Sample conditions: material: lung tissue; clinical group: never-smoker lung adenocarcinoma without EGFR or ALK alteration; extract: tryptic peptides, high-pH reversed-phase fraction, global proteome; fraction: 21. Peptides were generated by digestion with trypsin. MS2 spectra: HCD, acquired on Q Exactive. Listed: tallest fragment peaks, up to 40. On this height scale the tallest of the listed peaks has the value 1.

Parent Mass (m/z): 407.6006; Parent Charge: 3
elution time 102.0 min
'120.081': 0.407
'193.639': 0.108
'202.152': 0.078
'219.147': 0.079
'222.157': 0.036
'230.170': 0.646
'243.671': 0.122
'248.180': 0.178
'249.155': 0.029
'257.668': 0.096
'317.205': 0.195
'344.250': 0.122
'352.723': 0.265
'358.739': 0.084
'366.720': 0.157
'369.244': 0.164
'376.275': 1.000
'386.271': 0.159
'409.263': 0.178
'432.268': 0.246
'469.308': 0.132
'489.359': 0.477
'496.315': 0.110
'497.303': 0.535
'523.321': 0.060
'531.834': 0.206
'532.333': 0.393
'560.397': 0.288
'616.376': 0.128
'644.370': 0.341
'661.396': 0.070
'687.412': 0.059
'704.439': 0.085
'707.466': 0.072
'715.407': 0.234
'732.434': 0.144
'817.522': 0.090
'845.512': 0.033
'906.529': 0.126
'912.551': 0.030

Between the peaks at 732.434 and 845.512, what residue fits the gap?
It works out to 113.078, which fits leucine or isoleucine (L/I) (residue mass 113.084).

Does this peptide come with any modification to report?
Yes, the peptide has a TMT 6/10/11-plex tag on the N-terminus and a TMT 6/10/11-plex tag on K7.

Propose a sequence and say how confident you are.
[+229.1629]-GVQFALK[+229.1629] (confidence 85%)

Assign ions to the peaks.
376.275 [y1], 489.359 [y2], 560.397 [y3], 707.466 [y4], 661.396 [b4], 732.434 [b5], 845.512 [b6], 496.315 [b3-H2O], 644.370 [b4-NH3], 715.407 [b5-NH3], 120.081 [imm(F)], 230.170 [cleaved tag]

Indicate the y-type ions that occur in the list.
y1, y2, y3 and y4.

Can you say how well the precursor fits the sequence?
Theory gives m/z 407.5971; the error is then +8.6 ppm.